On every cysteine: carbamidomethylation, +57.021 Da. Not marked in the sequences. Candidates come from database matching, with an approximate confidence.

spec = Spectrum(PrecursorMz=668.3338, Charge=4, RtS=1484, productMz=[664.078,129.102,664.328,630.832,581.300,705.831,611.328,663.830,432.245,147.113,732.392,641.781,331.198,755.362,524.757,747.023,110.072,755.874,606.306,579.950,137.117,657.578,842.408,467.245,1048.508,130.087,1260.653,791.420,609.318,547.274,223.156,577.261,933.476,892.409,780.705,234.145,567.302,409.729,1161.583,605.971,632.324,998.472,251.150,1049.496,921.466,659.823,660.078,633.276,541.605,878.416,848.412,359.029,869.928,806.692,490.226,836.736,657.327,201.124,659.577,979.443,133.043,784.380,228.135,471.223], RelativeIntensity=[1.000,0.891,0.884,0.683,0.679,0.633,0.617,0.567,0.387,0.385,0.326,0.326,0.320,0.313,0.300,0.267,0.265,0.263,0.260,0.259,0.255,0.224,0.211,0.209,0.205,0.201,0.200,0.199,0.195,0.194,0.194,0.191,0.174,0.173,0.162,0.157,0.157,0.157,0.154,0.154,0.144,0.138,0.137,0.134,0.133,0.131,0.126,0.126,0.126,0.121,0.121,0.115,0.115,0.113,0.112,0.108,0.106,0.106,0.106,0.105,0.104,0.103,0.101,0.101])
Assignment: KRKEFEDDLVKESSSCGKDTPSK
Posterior probability: 0.99
Modified residues: only the fixed ones; Formula: C111H184N32O42S; Calculated monoisotopic mass: 2669.2967 Da; Error: +3.5 ppm; Species: Homo sapiens; Order not shown by the fragments: K1-E6
Fragment assignments: 129.102: y(1)-H2O | 130.087: y(1)-NH3 | 133.043: Imm-C(cam) | 147.113: y(1) | 234.145: y(2) | 331.198: y(3) | 409.729: b(6)^2 | 432.245: y(4) | 467.245: b(7)^2 | 490.226: y(9)^2 | 524.757: b(8)^2 | 541.605: y(15)^3 | 547.274: y(5) | 577.261: y(11)^2 | 579.950: y(16)^3 | 581.300: b(9)^2 | 630.832: b(10)^2 | 633.276: y(12)-NH3^2 | 641.781: y(12)^2 | 663.830: p-H2O^4 | 664.078: p-NH3^4 | 664.328: p-NH3^4 13C | 705.831: y(13)^2 | 732.392: y(7) | 747.023: b(19)^3 | 755.362: y(14)^2 | 780.705: b(20)^3 | 892.409: y(8) | 933.476: b(7) | 979.443: y(9) | 998.472: b(17)^2 | 1048.508: b(8) | 1161.583: b(9) | 1260.653: b(10)

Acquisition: The origin of the sample is Homo sapiens. The digestion used trypsin. Fragmentation | HCD.